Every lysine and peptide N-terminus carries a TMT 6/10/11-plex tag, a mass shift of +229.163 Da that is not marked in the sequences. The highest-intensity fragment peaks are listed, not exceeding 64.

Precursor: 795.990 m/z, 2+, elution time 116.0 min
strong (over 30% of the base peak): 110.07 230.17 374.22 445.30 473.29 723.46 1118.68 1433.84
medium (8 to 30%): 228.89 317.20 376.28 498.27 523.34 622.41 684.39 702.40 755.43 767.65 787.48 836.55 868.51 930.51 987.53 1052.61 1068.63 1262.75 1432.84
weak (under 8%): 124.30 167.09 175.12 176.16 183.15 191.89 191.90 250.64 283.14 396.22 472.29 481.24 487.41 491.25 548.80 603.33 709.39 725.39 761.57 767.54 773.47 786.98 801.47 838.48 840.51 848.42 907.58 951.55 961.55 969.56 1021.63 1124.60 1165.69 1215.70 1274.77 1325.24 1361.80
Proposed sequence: SGVPNAITVFK
Confidence: secure, 99%
Modifications: only the fixed ones; Formula: C68[13C]8H125N15[15N]2O19; Calculated monoisotopic mass: 1589.9547 Da; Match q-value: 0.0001; Precursor neutral mass: 1589.965 Da; Order not fixed by the main ion series: none
Assignments: 230.17 [whole tag] | 283.14 [int PNA] | 317.20 [b1] | 374.22 [b2] | 376.28 [y1] | 396.22 [int PNAI] | 445.30 [a3] | 473.29 [b3] | 523.34 [y2] | 622.41 [y3] | 684.39 [b5] | 723.46 [y4] | 755.43 [b6] | 786.98 [parent-H2O++] | 787.48 [parent-NH3++] | 836.55 [y5] | 840.51 [a7] | 868.51 [b7] | 907.58 [y6] | 951.55 [b8-H2O] | 969.56 [b8] | 1021.63 [y7] | 1068.63 [b9] | 1118.68 [y8] | 1215.70 [b10] | 1274.77 [y10]

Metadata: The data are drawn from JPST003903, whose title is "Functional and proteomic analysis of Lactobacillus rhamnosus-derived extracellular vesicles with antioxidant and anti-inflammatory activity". Origin (species): Lacticaseibacillus rhamnosus. The protease here was trypsin. Method used for fragmentation: HCD.